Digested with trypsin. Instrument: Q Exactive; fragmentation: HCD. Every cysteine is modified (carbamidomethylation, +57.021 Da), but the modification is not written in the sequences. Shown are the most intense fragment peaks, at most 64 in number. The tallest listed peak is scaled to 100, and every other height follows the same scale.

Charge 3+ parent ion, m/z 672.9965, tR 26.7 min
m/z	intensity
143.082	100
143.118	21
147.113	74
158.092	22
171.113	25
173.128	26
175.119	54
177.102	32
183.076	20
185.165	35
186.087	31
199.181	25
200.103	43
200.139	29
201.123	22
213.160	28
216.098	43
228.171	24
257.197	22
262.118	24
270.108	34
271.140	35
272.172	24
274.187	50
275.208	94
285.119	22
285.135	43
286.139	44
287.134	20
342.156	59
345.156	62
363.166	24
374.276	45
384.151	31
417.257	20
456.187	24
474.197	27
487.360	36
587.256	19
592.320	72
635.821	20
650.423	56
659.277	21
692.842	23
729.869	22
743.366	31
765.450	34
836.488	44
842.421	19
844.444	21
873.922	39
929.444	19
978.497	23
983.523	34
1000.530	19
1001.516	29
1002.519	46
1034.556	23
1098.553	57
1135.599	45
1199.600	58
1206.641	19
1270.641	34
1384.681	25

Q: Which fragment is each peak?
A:
  147.113 y1
  275.208 y2
  374.276 y3
  487.360 y4
  650.423 y5
  765.450 y6
  836.488 y7
  983.523 y8
  1098.553 y9
  1199.600 y10
  1270.641 y11
  635.821 y11++
  1384.681 y12
  692.842 y12++
  743.366 y13++
  873.922 y16++
  143.082 b2
  271.140 b3
  257.197 y2-H2O
  1034.556 y9-CH4SO
  1135.599 y10-CH4SO
  1206.641 y11-CH4SO
  929.444 y17-NH3++
  262.118 int(GGF)
  287.134 int(TNA)
  345.156 int(FTN-H2O)
  363.166 int(FTN)

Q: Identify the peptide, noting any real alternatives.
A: AAQGGFTNATDM(ox)ADYLVKK
Posterior probability: 99%

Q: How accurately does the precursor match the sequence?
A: The error is +2.7 ppm relative to the theoretical m/z of 672.9947.

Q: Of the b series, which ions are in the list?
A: b2 and b3.

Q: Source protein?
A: Argininosuccinate lyase (argH, A3DBU0, Acetivibrio thermocellus), residues 358 to 376.

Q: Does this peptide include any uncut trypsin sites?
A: Uncut after K18; total 1.